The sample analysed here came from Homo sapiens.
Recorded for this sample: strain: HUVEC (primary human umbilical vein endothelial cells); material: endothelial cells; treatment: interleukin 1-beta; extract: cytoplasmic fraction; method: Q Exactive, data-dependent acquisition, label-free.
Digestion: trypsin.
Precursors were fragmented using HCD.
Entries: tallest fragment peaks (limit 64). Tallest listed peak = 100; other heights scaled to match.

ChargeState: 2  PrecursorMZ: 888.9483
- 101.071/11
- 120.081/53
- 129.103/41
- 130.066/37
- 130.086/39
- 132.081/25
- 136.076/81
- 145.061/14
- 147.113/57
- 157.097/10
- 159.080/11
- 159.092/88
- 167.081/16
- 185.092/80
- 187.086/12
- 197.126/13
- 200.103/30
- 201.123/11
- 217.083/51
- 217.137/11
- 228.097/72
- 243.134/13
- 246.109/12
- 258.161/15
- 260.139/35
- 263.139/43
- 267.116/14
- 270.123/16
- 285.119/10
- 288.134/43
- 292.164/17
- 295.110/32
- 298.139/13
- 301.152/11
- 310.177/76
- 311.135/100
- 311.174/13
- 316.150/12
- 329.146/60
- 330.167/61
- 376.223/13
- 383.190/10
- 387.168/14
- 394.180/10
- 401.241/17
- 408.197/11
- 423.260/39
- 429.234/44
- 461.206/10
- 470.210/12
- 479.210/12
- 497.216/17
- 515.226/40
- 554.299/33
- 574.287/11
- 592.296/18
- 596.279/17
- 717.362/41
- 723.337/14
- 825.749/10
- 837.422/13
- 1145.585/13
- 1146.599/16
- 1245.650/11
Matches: {"SGTTWVSEIVYMIYK": "almost certain, 99%"}
Formula: C83H125N17O24S | Calculated monoisotopic mass: 1775.8804 Da | Intensity explained: 49% | Protein: Sulfotransferase 1E1 (SULT1E1, P49888) | Order not shown by the fragments: S1-G2, T4-V6, S7-V10
Marked peaks: 147.113 is y1, 310.177 is y2, 423.260 is y3, 554.299 is y4, 717.362 is y5, 1145.585 is y9, 145.061 is b2, 246.109 is b3, 129.103 is y1-H2O, 130.086 is y1-NH3, 292.164 is y2-H2O, 228.097 is b3-H2O, 329.146 is b4-H2O, 515.226 is b5-H2O, 298.139 is int VSE-H2O, 316.150 is int VSE, 330.167 is int SEI, 376.223 is int IVY, 394.180 is int VYM, 408.197 is int YMI, 429.234 is int VSEI, 136.076 is immonium Y, 159.092 is immonium W